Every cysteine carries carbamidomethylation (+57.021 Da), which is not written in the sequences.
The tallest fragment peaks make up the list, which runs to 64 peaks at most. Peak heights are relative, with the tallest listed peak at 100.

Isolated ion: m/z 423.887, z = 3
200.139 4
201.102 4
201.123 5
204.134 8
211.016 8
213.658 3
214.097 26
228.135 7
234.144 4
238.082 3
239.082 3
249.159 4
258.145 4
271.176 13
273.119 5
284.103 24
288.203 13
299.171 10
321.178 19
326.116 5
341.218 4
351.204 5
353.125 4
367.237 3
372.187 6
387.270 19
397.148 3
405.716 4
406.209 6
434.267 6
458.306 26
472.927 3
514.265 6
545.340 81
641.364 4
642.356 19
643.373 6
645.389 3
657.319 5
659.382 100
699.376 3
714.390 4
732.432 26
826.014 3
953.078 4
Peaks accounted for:
204.134 → y2 +GK
351.204 → y3 +F
514.265 → y4 +Y
657.319 → b6
Hits:
1. KLNEGDVYFGK (fairly high)
Mods: none | Molecular formula: C58H88N14O18 | Calculated monoisotopic mass: 1268.6401 Da | Explained intensity: 5% | Bond coverage: 4 of 10 | Protein match: Polyribonucleotide nucleotidyltransferase (pnp, B1XJU0) | Position in protein: 627-637 | Precursor neutral mass: 1268.639 Da

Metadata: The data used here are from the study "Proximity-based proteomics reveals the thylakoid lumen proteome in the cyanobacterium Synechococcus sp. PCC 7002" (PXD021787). Species listed for the study: Synechococcus sp. and Picosynechococcus sp. PCC 7002. APEX2 proximity labelling was used to map the thylakoid lumen proteome of the cyanobacterium Synechococcus sp. PCC 7002. Biotinylated proteins from cells expressing lumen-targeted PsbU-APEX2 were compared with those from cells expressing cytoplasmic GFP-APEX2 (two independent samples each) by label-free proteomics. Sample details: strain: PCC 7002; material: cells; medium: A+ medium, 37 °C, continuous light; treatment: biotin-phenol 2.5 mM 30 min then H2O2 10 mM 1 min (APEX2 labelling); extract: streptavidin enrichment of biotinylated proteins, on-bead trypsin digest. Cleaved with trypsin. Tandem mass spectra were obtained on Q Exactive HF-X. The peak lists were processed by MaxQuant, which moves fragments of known charge to their 1+ m/z.